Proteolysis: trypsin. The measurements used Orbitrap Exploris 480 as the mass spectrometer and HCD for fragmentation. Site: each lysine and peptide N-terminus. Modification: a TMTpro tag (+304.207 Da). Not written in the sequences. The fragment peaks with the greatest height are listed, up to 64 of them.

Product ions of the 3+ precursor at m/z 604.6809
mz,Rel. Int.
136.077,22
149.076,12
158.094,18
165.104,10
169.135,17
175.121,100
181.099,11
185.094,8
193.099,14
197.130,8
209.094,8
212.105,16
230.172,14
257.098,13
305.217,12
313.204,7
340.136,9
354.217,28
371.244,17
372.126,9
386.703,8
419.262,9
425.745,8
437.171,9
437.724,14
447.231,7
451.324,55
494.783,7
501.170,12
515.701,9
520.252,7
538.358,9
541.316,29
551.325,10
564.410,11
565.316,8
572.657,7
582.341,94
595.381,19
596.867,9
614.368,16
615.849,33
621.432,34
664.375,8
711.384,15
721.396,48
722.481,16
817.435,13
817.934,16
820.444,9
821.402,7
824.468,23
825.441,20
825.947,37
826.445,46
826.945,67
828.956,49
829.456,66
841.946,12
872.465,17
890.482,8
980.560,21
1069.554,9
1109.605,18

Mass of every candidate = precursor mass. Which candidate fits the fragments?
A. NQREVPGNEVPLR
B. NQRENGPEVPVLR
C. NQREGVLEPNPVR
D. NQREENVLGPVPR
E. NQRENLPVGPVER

C

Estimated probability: 0.99
Annotated peaks: 175.12 -> y1, 371.24 -> y3, 582.34 -> y5, 711.38 -> y6, 824.47 -> y7, 980.56 -> y9, 1109.61 -> y10, 419.26 -> b1, 494.78 -> b6 2+, 551.33 -> b7 2+, 615.85 -> b8 2+, 664.38 -> b9 2+, 721.40 -> b10 2+, 158.09 -> y1-NH3, 354.22 -> y3-NH3, 565.32 -> y5-NH3, 872.47 -> b5-NH3, 305.22 -> intact tag